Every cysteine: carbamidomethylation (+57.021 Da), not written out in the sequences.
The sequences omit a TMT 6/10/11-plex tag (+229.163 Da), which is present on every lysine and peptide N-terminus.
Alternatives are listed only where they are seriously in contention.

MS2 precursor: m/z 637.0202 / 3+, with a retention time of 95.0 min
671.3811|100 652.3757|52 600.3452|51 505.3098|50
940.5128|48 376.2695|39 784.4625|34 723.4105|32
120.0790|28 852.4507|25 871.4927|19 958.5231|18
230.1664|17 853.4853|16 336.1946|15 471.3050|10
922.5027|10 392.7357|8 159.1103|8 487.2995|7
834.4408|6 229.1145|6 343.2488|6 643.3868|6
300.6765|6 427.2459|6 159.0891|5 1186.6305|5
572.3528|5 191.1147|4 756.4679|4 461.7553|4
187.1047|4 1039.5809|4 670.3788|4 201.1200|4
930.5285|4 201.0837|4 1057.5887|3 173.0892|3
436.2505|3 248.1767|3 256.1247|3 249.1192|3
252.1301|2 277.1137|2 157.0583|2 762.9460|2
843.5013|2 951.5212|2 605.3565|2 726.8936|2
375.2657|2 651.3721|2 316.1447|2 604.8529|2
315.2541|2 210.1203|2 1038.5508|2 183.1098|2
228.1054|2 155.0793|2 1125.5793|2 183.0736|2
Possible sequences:
* LQEALSSVEAFEK, confident, 99%
PTMs: only the fixed ones | Molecular formula: C80[13C]8H143N17[15N]2O27 | Intensity explained: 87% | Bond coverage: 12 of 12 | Species: Mus musculus | Precursor neutral mass: 1908.039 Da | Order taken from the database: none
Peak identities:
376.2695: y1
505.3098: y2
652.3757: y3
723.4105: y4
852.4507: y5
951.5212: y6
1038.5508: y7
1125.5793: y8
343.2488: b1
471.3050: b2
600.3452: b3
671.3811: b4
784.4625: b5
871.4927: b6
958.5231: b7
1057.5887: b8
1186.6305: b9
487.2995: y2-H2O
834.4408: y5-H2O
853.4853: b6-H2O
940.5128: b7-H2O
1039.5809: b8-H2O
315.2541: a1
572.3528: a3
643.3868: a4
756.4679: a5
843.5013: a6
930.5285: a7
159.1103: int SV-CO
173.0892: int EA-CO
183.0736: int EA-H2O
183.1098: int LS-H2O
187.1047: int SV
201.0837: int EA
201.1200: int LS
229.1145: int VE
249.1192: int FE-CO
277.1137: int FE
316.1447: int SVE
120.0790: F immonium
230.1664: whole tag

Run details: The sample analysed here came from Mus musculus. The sample: run type: fraction series; material: striatum; mixed conditions: vehicle + L-dopa and sitagliptin + L-dopa; fraction: fraction 03. The proteins had been digested by trypsin. Mass spectrometer: Orbitrap Exploris 240. Fragmentation method: HCD.